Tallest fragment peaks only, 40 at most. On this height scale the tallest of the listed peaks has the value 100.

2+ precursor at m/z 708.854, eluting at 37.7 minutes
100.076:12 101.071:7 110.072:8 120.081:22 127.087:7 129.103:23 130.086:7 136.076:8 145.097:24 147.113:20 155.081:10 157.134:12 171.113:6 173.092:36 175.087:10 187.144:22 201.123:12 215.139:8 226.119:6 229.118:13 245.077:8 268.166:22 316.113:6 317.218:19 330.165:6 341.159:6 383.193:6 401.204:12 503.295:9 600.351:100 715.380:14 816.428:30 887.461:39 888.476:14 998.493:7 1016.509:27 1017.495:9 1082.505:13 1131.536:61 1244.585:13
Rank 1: ATLDEATDPWGIK (confident, 99%)
Mods: none
Theoretical neutral mass: 1415.6933 Da
Observed mass: 1415.693 Da
Fragment ions:
100.076 12 unassigned
101.071 7 unassigned
110.072 8 unassigned
120.081 22 unassigned
127.087 7 unassigned
129.103 23 y1-H2O
130.086 7 y1-NH3
136.076 8 unassigned
145.097 24 a2
147.113 20 y1
155.081 10 b2-H2O
157.134 12 unassigned
171.113 6 int GI
173.092 36 b2
175.087 10 unassigned
187.144 22 int TL-CO
201.123 12 int LD-CO
215.139 8 int TL
226.119 6 unassigned
229.118 13 int LD
245.077 8 int DE
268.166 22 b3-H2O
316.113 6 int DEA
317.218 19 y3
330.165 6 int TLD
341.159 6 int PWG
383.193 6 b4-H2O
401.204 12 b4
503.295 9 y4
600.351 100 y5
715.380 14 y6
816.428 30 y7
887.461 39 y8
888.476 14 unassigned
998.493 7 y9-H2O
1016.509 27 y9
1017.495 9 unassigned
1082.505 13 unassigned
1131.536 61 y10
1244.585 13 unassigned

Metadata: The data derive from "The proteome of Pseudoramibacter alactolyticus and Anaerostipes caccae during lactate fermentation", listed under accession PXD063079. Species in the dataset: Anaerostipes caccae and Pseudoramibacter alactolyticus. Recorded for this sample: material: cells; time: mid-exponential phase. Peptides were produced with trypsin as the protease. Recorded with HCD fragmentation (instrument: Q Exactive).